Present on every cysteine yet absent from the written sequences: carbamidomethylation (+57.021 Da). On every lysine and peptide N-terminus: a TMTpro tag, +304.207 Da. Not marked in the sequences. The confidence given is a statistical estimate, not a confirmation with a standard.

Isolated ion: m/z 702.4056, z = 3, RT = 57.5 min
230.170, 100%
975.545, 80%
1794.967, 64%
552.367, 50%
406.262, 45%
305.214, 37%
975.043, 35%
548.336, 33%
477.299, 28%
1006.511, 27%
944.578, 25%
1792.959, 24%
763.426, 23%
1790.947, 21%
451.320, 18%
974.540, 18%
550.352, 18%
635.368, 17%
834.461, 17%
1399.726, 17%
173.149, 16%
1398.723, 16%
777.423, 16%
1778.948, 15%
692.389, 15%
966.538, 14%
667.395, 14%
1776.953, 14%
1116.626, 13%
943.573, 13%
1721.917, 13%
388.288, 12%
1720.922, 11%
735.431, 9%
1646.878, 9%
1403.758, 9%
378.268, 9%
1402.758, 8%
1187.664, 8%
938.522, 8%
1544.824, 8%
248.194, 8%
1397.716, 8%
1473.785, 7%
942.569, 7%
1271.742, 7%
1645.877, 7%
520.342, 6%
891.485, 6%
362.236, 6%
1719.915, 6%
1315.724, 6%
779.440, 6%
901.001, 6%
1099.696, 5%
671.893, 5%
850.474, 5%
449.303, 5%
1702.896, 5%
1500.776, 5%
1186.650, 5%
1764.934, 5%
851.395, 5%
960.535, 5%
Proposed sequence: TAASGAAGDKDTK
How sure: confident
Not ruled out: n/a
Modifications: only the fixed ones | Share of listed intensity explained: 39% | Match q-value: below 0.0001 | Protein match: Cytoskeleton-associated protein 5 (CKAP5, Q14008) | Residues whose order the peaks leave open: none
Interpreted peaks:
230.170, 100% [?]
975.545, 80% [?]
1794.967, 64% [?]
552.367, 50% [y2+]
406.262, 45% [b1+]
305.214, 37% [cleaved tag]
975.043, 35% [?]
548.336, 33% [b3+]
477.299, 28% [b2+]
1006.511, 27% [b9+]
944.578, 25% [?]
1792.959, 24% [?]
763.426, 23% [b6+]
1790.947, 21% [?]
451.320, 18% [y1+]
974.540, 18% [?]
550.352, 18% [y4++]
635.368, 17% [b4+]
834.461, 17% [b7+]
1399.726, 17% [?]
173.149, 16% [?]
1398.723, 16% [?]
777.423, 16% [b11++]
1778.948, 15% [?]
692.389, 15% [b5+]
966.538, 14% [?]
667.395, 14% [y3+]
1776.953, 14% [?]
1116.626, 13% [?]
943.573, 13% [?]
1721.917, 13% [?]
388.288, 12% [?]
1720.922, 11% [?]
735.431, 9% [a6+]
1646.878, 9% [?]
1403.758, 9% [?]
378.268, 9% [a1+]
1402.758, 8% [?]
1187.664, 8% [?]
938.522, 8% [?]
1544.824, 8% [?]
248.194, 8% [?]
1397.716, 8% [?]
1473.785, 7% [?]
942.569, 7% [?]
1271.742, 7% [y6+]
1645.877, 7% [?]
520.342, 6% [a3+]
891.485, 6% [b8+]
362.236, 6% [?]
1719.915, 6% [?]
1315.724, 6% [?]
779.440, 6% [y10++]
901.001, 6% [?]
1099.696, 5% [y4+]
671.893, 5% [y7++]
850.474, 5% [y12++]
449.303, 5% [a2+]
1702.896, 5% [?]
1500.776, 5% [?]
1186.650, 5% [?]
1764.934, 5% [?]
851.395, 5% [?]
960.535, 5% [?]

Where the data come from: Organism(s): Homo sapiens. The study asks how a gain-of-function mutation in the ubiquitin ligase adaptor KLHL24 causes heart failure. It compares patient-derived induced pluripotent stem cell cardiomyocytes carrying the mutation with gene-repaired isogenic controls by TMT proteomics, and patient left ventricle tissue with control tissue by label-free proteomics. The peptides result from digestion with trypsin. Spectra were acquired by HCD fragmentation; the instrument was Orbitrap Exploris 480.